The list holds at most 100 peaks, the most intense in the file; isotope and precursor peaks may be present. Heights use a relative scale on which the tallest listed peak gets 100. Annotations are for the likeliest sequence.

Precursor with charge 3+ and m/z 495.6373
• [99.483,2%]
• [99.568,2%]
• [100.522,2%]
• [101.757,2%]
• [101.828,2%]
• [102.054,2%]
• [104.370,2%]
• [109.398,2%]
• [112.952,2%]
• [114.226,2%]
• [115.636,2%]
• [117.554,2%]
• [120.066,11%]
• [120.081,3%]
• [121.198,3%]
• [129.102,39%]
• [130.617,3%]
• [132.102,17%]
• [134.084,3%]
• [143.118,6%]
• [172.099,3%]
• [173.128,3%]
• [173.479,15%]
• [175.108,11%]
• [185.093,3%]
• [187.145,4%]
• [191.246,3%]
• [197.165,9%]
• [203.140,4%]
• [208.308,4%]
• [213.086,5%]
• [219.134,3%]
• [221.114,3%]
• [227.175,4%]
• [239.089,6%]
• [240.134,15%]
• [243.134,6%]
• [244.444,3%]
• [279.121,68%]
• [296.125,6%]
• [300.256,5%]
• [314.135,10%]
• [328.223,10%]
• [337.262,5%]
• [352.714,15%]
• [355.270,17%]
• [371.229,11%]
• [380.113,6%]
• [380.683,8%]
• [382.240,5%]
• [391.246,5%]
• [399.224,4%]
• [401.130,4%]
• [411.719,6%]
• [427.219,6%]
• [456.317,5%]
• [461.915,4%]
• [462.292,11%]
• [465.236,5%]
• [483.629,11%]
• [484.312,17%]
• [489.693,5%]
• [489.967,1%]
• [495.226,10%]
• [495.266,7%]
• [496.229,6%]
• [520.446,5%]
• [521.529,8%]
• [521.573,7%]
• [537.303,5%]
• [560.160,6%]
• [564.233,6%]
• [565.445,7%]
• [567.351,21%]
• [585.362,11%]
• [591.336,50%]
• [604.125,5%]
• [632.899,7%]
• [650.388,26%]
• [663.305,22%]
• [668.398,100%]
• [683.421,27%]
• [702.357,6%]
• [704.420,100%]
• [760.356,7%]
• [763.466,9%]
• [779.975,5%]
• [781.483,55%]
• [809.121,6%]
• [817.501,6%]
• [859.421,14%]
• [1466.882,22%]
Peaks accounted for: 120.066 = y(1) +T, 221.114 = y(2) +T, 462.292 = y(4) +KL, 591.336 = y(5) +E, 704.420 = y(6) +L, 352.714 = y(6)^2, 817.501 = y(7) +I, 355.270 = b(3) +KLL, 567.351 = b(5) +PD, 668.398 = b(6) +T, 781.483 = b(7) +I, 391.246 = b(7)^2, 632.899 = b(11)^2, 683.421 = b(12)^2 +T, 102.054 = y(1)-18, 337.262 = b(3)-18, 650.388 = b(6)-18, 763.466 = b(7)-18, 382.240 = b(7)-18^2, 489.967 = prec-17^3, 185.093 = int. PD-28, 213.086 = int. PD, 227.175 = int. LL, 243.134 = int. LE, 296.125 = int. PDT-18, 314.135 = int. PDT, 328.223 = int. TIL, 371.229 = int. LEK, 427.219 = int. LPDT, 484.312 = int. ILEK
Peptide: KLLPDTILEKLTT
Assignment confidence: 99%
PTMs: none | Elemental formula: C68H121N15O21 | Mass error: +2.6 ppm | Matched intensity: 54% | Cleavages seen: 8 of 12 | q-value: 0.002 | Source protein: U3 small nucleolar RNA-associated protein NOL7 (NOL7, Q9UMY1) | Species: Homo sapiens | Residues whose order the peaks leave open: K1-L3, P4-D5, K10-L11

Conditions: This sample is of Homo sapiens origin. Sample details: run type: fraction series; strain: SK-N-MC expressing HLA-A*02:01; material: cells; health: Ewing sarcoma; treatment: untreated; extract: HLA class I peptides (bb7.2 immunoprecipitation); fraction: 9. Enzyme field: none; sample not digested. Recorded on Orbitrap Fusion.